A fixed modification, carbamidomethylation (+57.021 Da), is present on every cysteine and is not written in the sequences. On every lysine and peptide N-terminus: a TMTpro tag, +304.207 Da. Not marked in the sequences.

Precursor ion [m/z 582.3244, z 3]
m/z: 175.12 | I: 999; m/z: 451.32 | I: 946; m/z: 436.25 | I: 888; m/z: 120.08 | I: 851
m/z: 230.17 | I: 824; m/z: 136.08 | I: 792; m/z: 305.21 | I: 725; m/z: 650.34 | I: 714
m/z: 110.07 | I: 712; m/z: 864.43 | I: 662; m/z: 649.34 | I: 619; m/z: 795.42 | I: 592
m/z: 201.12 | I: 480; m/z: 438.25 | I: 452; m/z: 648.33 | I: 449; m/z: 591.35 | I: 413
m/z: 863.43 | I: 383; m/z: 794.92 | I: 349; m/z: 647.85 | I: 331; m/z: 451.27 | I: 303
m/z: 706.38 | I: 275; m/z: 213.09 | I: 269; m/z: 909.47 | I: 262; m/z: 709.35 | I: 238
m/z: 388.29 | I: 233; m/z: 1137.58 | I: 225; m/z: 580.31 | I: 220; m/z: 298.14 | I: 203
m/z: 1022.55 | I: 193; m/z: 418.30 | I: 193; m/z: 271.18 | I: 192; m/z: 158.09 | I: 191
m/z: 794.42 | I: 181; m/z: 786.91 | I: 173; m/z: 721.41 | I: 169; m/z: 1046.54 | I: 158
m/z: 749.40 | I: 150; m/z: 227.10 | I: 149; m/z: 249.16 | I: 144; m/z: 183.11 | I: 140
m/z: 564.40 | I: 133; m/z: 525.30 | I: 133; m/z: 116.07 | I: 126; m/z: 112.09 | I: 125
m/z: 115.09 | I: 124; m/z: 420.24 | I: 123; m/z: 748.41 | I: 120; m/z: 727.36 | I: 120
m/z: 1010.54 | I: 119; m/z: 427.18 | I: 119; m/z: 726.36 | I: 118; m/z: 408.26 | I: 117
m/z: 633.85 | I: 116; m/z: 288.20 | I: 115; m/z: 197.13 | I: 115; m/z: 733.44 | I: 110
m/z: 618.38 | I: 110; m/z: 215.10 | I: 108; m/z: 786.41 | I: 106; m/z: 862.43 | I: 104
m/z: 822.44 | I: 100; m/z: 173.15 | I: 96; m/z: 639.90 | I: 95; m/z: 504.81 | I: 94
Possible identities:
1) FRDLSIEEYIR (prob. 99%)
Modified residues: only the fixed ones
Chemical formula: C73[13C]7H126N18[15N]2O23
Calculated mass: 1743.9480 Da
Cleavages seen: 9 of 10
Protein match: Probable arginine--tRNA ligase, mitochondrial (RARS2, Q5T160)
Protein's organism: Homo sapiens
Peaks accounted for: 112.09 (R-NH3 immonium); 120.08 (F immonium); 136.08 (Y immonium); 158.09 (y1-NH3); 175.12 (y1); 271.18 (y2-NH3); 288.20 (y2); 305.21 (tag ion); 451.27 (y3); 580.31 (y4); 591.35 (b2-NH3); 647.85 (b8^2); 706.38 (b3-NH3); 709.35 (y5); 822.44 (y6); 909.47 (y7); 1022.55 (y8); 1137.58 (y9)

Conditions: Origin (species): Homo sapiens. Protein digestion was performed with trypsin. Run on Orbitrap Exploris 480, fragmented with HCD.